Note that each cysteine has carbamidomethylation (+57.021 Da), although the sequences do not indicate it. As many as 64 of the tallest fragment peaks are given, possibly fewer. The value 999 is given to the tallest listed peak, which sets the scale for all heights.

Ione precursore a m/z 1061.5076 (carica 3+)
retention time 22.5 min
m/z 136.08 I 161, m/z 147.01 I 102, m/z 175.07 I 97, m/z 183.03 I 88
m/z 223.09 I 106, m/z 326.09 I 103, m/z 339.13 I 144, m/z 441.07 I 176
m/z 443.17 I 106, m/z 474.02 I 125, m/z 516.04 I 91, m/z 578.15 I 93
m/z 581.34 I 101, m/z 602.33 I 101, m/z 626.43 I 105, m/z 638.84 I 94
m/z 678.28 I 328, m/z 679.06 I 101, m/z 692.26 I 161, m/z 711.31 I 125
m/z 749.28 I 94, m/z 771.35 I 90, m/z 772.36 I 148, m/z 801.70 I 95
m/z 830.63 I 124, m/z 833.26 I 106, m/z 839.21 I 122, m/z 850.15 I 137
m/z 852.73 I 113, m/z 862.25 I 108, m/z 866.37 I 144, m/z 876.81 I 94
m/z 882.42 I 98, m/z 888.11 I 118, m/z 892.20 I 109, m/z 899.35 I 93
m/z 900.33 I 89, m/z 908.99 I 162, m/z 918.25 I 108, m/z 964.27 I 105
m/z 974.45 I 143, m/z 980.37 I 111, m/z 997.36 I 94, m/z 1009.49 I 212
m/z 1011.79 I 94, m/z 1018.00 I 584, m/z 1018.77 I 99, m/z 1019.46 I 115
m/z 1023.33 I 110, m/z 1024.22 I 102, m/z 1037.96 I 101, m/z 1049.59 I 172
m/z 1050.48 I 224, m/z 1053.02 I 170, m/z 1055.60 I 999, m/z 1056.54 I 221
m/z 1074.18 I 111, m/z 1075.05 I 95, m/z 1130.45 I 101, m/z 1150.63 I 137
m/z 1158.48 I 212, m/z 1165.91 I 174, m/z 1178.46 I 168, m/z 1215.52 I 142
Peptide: QPYSYNNPAISMSSVNNHSGGGGNAPPPLVR, probability 0.99
PTMs: none; Elemental formula: C136H208N42O45S; Error: +0.3 ppm; Matched intensity: 37%; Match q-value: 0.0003
Marked peaks:
m/z 136.08 I 161 = imm(Y), m/z 147.01 I 102 = n/a, m/z 175.07 I 97 = y1, m/z 183.03 I 88 = n/a
m/z 223.09 I 106 = n/a, m/z 326.09 I 103 = n/a, m/z 339.13 I 144 = n/a, m/z 441.07 I 176 = n/a
m/z 443.17 I 106 = n/a, m/z 474.02 I 125 = n/a, m/z 516.04 I 91 = n/a, m/z 578.15 I 93 = n/a
m/z 581.34 I 101 = y5, m/z 602.33 I 101 = n/a, m/z 626.43 I 105 = n/a, m/z 638.84 I 94 = n/a
m/z 678.28 I 328 = y6, m/z 679.06 I 101 = n/a, m/z 692.26 I 161 = n/a, m/z 711.31 I 125 = n/a
m/z 749.28 I 94 = y7, m/z 771.35 I 90 = n/a, m/z 772.36 I 148 = y16++, m/z 801.70 I 95 = n/a
m/z 830.63 I 124 = n/a, m/z 833.26 I 106 = n/a, m/z 839.21 I 122 = n/a, m/z 850.15 I 137 = n/a
m/z 852.73 I 113 = n/a, m/z 862.25 I 108 = n/a, m/z 866.37 I 144 = n/a, m/z 876.81 I 94 = n/a
m/z 882.42 I 98 = n/a, m/z 888.11 I 118 = n/a, m/z 892.20 I 109 = n/a, m/z 899.35 I 93 = n/a
m/z 900.33 I 89 = n/a, m/z 908.99 I 162 = y19++, m/z 918.25 I 108 = n/a, m/z 964.27 I 105 = b8
m/z 974.45 I 143 = y20++, m/z 980.37 I 111 = n/a, m/z 997.36 I 94 = n/a, m/z 1009.49 I 212 = n/a
m/z 1011.79 I 94 = n/a, m/z 1018.00 I 584 = y21++, m/z 1018.77 I 99 = n/a, m/z 1019.46 I 115 = n/a
m/z 1023.33 I 110 = n/a, m/z 1024.22 I 102 = n/a, m/z 1037.96 I 101 = n/a, m/z 1049.59 I 172 = n/a
m/z 1050.48 I 224 = n/a, m/z 1053.02 I 170 = n/a, m/z 1055.60 I 999 = parent-H2O+++, m/z 1056.54 I 221 = n/a
m/z 1074.18 I 111 = n/a, m/z 1075.05 I 95 = n/a, m/z 1130.45 I 101 = b10-H2O, m/z 1150.63 I 137 = n/a
m/z 1158.48 I 212 = y24++, m/z 1165.91 I 174 = n/a, m/z 1178.46 I 168 = y13, m/z 1215.52 I 142 = y25++

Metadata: Organisms in this study: Drosophila melanogaster and Homo sapiens. Sample details: strain: S2. Peptides were produced with trypsin as the protease. Mass spectrometer: Orbitrap Fusion. Expect fragment mass errors of up to 0.5 m/z.